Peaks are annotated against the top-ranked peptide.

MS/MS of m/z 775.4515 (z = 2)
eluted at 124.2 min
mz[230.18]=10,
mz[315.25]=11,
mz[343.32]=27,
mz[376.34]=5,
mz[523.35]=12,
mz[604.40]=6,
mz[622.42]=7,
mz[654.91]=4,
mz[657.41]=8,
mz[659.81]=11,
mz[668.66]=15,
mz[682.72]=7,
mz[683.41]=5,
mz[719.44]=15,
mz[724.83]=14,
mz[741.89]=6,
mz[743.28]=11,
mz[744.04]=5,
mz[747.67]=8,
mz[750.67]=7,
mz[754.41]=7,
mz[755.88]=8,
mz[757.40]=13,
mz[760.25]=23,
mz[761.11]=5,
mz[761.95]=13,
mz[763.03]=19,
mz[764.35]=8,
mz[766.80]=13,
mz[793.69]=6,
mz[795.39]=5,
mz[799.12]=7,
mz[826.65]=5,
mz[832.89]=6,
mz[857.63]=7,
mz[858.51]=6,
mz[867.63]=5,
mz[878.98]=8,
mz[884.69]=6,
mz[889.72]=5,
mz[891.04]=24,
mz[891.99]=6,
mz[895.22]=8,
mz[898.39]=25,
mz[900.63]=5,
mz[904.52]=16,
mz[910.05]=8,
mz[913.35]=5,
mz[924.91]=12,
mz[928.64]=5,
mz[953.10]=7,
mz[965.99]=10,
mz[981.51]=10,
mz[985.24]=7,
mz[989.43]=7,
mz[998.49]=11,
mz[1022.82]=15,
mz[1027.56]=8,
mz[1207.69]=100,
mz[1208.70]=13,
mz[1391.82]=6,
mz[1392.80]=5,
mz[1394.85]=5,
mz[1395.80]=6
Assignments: {"376.34": "y(1)", "523.35": "y(2)", "622.42": "y(3)", "867.63": "y(6)", "981.51": "y(7)", "1207.69": "y(9)", "343.32": "b(1)", "683.41": "b(4)", "857.63": "b(6)", "928.64": "b(7)", "1027.56": "b(8)", "315.25": "a(1)", "766.80": "prec-H2O²⁺", "1208.70": "y(9) 13C"}
Proposed sequence: [TMT6plex]-IPENSSAVFK[TMT6plex] [firm, 99%]
Monoisotopic mass: 1548.8917 Da; Precursor error: -2.1 ppm; Explained intensity: 33%; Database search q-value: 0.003

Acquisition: Sample from Mus musculus. Protein cleavage by trypsin. Note that the data were acquired on Orbitrap Fusion Lumos with CID fragmentation. Fragments were measured at unit resolution, so match them within 0.5 m/z.